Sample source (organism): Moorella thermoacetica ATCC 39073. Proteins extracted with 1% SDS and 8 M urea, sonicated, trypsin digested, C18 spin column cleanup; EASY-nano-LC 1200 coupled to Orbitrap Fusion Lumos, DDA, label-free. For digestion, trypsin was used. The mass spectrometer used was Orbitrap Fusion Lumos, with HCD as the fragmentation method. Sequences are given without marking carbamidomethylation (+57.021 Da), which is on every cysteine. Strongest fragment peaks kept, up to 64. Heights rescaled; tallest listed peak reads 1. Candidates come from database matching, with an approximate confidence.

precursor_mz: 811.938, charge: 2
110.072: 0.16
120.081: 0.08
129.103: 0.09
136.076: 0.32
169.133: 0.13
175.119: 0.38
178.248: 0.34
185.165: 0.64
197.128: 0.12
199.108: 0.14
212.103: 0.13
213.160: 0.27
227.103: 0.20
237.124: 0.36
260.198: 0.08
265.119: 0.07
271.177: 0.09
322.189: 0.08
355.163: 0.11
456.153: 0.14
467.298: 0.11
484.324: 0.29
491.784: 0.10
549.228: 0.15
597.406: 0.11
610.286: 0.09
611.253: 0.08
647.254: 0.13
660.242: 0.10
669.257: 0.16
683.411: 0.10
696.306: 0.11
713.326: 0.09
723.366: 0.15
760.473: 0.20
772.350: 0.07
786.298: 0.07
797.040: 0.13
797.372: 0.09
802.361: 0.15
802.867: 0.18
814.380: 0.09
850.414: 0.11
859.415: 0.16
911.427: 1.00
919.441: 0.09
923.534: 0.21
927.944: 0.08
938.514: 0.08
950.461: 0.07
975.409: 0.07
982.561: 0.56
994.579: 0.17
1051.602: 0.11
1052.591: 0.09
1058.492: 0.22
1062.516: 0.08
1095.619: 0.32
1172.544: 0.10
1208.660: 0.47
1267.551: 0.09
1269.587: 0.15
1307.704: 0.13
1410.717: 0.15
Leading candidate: LVSDPEPTTYFILK
Posterior probability: 90%
Molecular formula: C77H119N15O23; Matched intensity: 26%; Bond coverage: 5 of 13; Source protein: Glycosyltransferase subfamily 4-like N-terminal domain-containing protein (Moth_0664, Q2RKP9); Position in protein: 506-519; Measured neutral mass: 1621.861 Da
Annotation: {"120.08": "imm. F", "129.10": "y1-H2O", "136.08": "imm. Y", "185.17": "a2", "213.16": "b2", "260.20": "y2", "491.78": "y8^2", "610.29": "int PTTYF", "683.41": "y5", "982.56": "y8", "1208.66": "y10", "1410.72": "y12"}